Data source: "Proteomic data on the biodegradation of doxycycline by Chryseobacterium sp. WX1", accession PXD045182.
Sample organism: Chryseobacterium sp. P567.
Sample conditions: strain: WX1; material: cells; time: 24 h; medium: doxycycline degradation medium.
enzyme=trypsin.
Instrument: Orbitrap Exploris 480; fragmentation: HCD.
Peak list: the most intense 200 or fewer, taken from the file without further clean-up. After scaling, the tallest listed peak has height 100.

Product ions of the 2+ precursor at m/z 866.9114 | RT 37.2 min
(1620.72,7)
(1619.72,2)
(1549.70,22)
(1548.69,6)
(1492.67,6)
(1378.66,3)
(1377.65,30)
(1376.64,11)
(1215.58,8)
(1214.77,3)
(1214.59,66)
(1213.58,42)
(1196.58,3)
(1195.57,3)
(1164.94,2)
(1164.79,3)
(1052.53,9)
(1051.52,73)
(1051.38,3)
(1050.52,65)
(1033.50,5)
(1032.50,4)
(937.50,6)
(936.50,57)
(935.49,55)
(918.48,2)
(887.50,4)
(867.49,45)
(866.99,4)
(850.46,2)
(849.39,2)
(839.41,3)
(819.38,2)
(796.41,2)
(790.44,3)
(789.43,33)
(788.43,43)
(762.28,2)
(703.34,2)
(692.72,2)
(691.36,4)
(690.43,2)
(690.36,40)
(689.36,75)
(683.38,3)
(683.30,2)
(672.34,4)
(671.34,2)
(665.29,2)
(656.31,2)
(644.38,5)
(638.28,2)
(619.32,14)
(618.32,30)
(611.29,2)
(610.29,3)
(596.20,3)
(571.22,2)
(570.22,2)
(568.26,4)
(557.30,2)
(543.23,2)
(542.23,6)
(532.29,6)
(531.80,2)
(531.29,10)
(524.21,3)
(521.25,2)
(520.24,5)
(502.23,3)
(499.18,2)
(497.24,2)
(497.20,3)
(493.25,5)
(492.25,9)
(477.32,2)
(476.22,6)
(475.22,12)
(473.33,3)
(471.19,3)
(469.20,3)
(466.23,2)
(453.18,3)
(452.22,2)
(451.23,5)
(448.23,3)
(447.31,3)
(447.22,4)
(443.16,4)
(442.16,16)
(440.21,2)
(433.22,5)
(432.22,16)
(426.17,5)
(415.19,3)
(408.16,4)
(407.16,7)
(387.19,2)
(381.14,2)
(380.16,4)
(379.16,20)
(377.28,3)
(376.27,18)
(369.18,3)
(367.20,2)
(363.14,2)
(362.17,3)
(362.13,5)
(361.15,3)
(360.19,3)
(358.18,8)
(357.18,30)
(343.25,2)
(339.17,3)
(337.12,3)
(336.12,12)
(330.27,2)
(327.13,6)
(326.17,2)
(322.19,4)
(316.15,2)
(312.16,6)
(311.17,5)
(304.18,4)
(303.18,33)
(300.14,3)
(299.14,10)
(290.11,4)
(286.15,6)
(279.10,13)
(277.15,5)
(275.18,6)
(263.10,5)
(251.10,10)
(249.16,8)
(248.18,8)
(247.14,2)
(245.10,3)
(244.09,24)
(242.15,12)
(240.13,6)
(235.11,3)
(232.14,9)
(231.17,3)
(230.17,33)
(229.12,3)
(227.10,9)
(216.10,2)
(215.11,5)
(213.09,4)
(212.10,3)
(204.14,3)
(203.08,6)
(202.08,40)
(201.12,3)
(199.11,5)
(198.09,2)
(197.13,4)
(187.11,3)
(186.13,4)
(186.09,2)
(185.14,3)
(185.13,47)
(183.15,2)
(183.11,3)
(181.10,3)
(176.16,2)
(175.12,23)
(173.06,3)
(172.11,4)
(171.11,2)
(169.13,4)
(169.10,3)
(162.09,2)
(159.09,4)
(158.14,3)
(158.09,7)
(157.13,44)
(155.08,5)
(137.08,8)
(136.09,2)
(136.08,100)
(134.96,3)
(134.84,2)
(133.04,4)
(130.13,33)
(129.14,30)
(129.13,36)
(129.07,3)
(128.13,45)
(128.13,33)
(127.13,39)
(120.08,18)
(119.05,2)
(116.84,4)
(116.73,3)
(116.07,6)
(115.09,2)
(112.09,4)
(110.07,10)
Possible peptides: {"LAGDYYDFVASVEAGR": 0.99}
Mods: none; Residues the ladder does not order: none
Matched peaks: immonium Y (136.08), y7 (689.36), y10 isotope (1051.52), y10 (1050.52), y9 isotope (936.50), y9 (935.49), b2 (185.13), tag reporter (128.13), a2 (157.13), y8 (788.43), y11 (1213.58), y7 isotope (690.36), tag reporter (127.13), tag reporter (129.13), y3 (303.18), tag reporter (128.13), tag reporter (130.13), y8 isotope (789.43), tag reporter (129.14), y6 (618.32), b4 (357.18), internal AGD (244.09), y1 (175.12), immonium F (120.08), y4 (432.22), internal DYY (442.16), y6 isotope (619.32), internal DY (279.10), internal GDY (336.12), b3 (242.15), y12 (1376.64), y5 (531.29), internal DY-CO (251.10), internal YY-CO (299.14), y2 (232.14), y10 2nd isotope (1052.53), a5 (492.25), immonium Y isotope (137.08), b4 isotope (358.18), internal AGDY (407.16), y1-NH3 (158.09), y9 2nd isotope (937.50), y14 (1548.69), y5 isotope (532.29), internal YY (327.13), y3-NH3 (286.15), internal YDF (426.17), y2-NH3 (215.11), b5 (520.24), a5 isotope (493.25), y10-NH3 (1033.50), y4 isotope (433.22), internal DF (263.10), internal DYY isotope (443.16), b2 isotope (186.13), internal AGDY isotope (408.16), y10-H2O (1032.50), immonium R-NH3 (112.09), y3 isotope (304.18), y7 2nd isotope (691.36), y11-H2O isotope (1196.58), internal SV-H2O (169.10), internal GDY isotope (337.12), internal DFV (362.17), y8 2nd isotope (790.44), internal YY-CO isotope (300.14), y4-NH3 (415.19), b5-H2O (502.23), a2 isotope (158.14), internal AG (129.07), y11-H2O (1195.57), internal DF-CO (235.11), internal AGD isotope (245.10), internal SV (187.11), internal VE (229.12), internal GD (173.06), internal VE-CO (201.12), b4-H2O (339.17), internal SVE (316.15), b6-H2O (665.29), internal FV (247.14), y7-H2O (671.34), internal ASVE (387.19), b6 (683.30), internal GDYY (499.18), y15 (1619.72), internal VA (171.11), b5 isotope (521.25)